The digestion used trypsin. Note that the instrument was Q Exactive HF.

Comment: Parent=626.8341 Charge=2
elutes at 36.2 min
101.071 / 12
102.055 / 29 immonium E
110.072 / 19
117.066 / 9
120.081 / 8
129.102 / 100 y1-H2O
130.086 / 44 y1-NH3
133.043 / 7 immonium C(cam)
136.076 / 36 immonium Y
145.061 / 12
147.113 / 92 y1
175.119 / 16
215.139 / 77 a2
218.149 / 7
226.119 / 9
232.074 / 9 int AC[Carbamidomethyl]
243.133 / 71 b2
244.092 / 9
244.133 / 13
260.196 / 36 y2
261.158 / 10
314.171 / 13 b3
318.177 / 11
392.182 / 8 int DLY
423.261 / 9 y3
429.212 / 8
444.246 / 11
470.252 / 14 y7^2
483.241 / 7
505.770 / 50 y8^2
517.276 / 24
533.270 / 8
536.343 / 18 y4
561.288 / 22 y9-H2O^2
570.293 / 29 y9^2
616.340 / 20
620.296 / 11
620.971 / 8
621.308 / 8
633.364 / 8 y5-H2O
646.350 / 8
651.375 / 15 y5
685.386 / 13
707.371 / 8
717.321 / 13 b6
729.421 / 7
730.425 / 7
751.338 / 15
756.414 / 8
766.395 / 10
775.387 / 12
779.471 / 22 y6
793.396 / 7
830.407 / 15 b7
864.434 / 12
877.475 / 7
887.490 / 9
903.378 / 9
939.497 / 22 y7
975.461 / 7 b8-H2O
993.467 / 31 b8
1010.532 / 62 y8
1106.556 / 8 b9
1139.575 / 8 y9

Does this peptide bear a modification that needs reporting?
Reportable modification: yes; carbamidomethylation on C4.

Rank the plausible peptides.
LEAC[Carbamidomethyl]KDLYIK [secure, 99%]